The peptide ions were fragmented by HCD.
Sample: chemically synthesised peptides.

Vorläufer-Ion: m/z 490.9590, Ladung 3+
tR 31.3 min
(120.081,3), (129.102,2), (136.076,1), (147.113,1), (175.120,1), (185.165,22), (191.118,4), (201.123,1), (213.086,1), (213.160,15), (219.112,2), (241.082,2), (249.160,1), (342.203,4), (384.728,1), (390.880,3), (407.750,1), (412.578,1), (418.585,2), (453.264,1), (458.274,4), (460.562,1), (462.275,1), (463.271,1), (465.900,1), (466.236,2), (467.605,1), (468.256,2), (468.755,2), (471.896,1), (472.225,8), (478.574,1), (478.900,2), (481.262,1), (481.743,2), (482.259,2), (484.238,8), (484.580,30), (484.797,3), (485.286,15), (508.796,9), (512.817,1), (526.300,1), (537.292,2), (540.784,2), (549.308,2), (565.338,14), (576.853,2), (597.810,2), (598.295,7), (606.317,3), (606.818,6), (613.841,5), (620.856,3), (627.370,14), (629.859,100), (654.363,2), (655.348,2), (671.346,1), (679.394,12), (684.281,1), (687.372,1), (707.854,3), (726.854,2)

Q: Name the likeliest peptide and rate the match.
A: LVELTTSRVTPVR
Confidence: 99%

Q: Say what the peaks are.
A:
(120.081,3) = ?, (129.102,2) = ?, (136.076,1) = ?, (147.113,1) = ?, (175.120,1) = y(1), (185.165,22) = a(2), (191.118,4) = ?, (201.123,1) = internal VT, (213.086,1) = ?, (213.160,15) = b(2), (219.112,2) = ?, (241.082,2) = ?, (249.160,1) = ?, (342.203,4) = b(3), (384.728,1) = ?, (390.880,3) = ?, (407.750,1) = y(7)++, (412.578,1) = ?, (418.585,2) = ?, (453.264,1) = y(12)+++, (458.274,4) = y(8)++, (460.562,1) = ?, (462.275,1) = ?, (463.271,1) = ?, (465.900,1) = ?, (466.236,2) = ?, (467.605,1) = ?, (468.256,2) = ?, (468.755,2) = ?, (471.896,1) = ?, (472.225,8) = ?, (478.574,1) = ?, (478.900,2) = ?, (481.262,1) = ?, (481.743,2) = ?, (482.259,2) = ?, (484.238,8) = ?, (484.580,30) = ?, (484.797,3) = ?, (485.286,15) = precursor-NH3+++, (508.796,9) = y(9)++, (512.817,1) = ?, (526.300,1) = ?, (537.292,2) = ?, (540.784,2) = ?, (549.308,2) = ?, (565.338,14) = y(10)++, (576.853,2) = ?, (597.810,2) = ?, (598.295,7) = ?, (606.317,3) = ?, (606.818,6) = ?, (613.841,5) = ?, (620.856,3) = y(11)-H2O++, (627.370,14) = ?, (629.859,100) = y(11)++, (654.363,2) = ?, (655.348,2) = ?, (671.346,1) = ?, (679.394,12) = y(12)++, (684.281,1) = ?, (687.372,1) = ?, (707.854,3) = ?, (726.854,2) = ?